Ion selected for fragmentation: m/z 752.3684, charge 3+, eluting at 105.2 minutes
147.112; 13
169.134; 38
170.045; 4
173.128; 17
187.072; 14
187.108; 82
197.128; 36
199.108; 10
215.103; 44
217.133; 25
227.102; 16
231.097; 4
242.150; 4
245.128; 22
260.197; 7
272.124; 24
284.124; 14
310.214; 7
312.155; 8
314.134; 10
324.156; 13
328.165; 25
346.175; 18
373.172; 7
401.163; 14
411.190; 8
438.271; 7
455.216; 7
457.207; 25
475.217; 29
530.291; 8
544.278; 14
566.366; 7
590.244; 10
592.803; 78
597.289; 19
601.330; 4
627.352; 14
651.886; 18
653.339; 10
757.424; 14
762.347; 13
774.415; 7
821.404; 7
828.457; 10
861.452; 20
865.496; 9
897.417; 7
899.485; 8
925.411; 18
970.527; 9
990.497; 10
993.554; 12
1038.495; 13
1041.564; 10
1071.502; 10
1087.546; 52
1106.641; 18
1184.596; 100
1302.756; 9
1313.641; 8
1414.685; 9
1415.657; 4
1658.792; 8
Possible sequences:
1. DVGEPVPFTEPPESFGFYIK, 99%
Modifications: none
Chemical formula: C108H151N21O32
Theoretical neutral mass: 2254.0834 Da
Mass error: -0.0 ppm
Cleavages seen: 14 of 19
Protein's organism: Rattus norvegicus
Neutral mass: 2254.083 Da
Stretches of unproven order: D1-V2, P5-V6, P7-F8, G16-Y18
Peak labels:
147.112	y1
260.197	y2
627.352	y5
774.415	y6
861.452	y7
990.497	y8
1087.546	y9
544.278	y9²⁺
1184.596	y10
592.803	y10²⁺
1313.641	y11
1414.685	y12
1658.792	y14
215.103	b2
272.124	b3
401.163	b4
597.289	b6
1071.502	b10
821.404	y14-NH3²⁺
187.108	a2
373.172	a4
169.134	PV-CO internal
187.072	GE internal
197.128	PV internal
199.108	EP-CO internal
217.133	PF-CO internal
227.102	EP internal
231.097	TE internal
245.128	PF internal
284.124	GEP internal
314.134	PES internal
324.156	EPP internal
328.165	PFT-H2O internal
346.175	PFT internal
411.190	PPES internal
475.217	PFTE internal

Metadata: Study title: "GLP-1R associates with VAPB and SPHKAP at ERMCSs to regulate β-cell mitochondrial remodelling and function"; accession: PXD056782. The sample derives from Rattus norvegicus. Recorded for this sample: material: beta cell line (insulinoma cells); extract: anti-FLAG co-immunoprecipitate, on-bead tryptic digest. The proteins underwent trypsin digestion. Instrument = Q Exactive; fragmentation = HCD.